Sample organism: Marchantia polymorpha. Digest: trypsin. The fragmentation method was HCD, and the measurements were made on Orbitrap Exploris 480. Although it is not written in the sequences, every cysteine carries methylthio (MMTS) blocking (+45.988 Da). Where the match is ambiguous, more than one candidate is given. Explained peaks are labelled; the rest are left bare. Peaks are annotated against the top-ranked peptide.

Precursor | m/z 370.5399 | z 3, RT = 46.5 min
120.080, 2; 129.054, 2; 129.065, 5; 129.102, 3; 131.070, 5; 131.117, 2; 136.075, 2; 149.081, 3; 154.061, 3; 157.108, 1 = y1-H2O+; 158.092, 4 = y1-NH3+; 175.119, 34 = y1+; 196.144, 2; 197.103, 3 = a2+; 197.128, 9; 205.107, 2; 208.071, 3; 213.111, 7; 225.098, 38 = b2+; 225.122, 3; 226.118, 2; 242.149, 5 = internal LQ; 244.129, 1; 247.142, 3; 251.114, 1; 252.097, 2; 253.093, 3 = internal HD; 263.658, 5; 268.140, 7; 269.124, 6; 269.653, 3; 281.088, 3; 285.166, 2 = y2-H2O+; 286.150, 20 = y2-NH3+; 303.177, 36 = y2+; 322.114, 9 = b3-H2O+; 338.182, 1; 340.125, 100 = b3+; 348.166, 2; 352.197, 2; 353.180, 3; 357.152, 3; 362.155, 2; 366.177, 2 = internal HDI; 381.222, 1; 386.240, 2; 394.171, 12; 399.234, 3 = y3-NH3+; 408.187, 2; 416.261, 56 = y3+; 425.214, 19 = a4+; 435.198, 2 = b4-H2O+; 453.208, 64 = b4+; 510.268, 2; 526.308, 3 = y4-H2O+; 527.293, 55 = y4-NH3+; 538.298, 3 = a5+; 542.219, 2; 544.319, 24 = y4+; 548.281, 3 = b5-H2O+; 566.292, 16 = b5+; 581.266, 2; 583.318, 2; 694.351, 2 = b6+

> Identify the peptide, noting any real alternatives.
SHDILQIQR, 0.99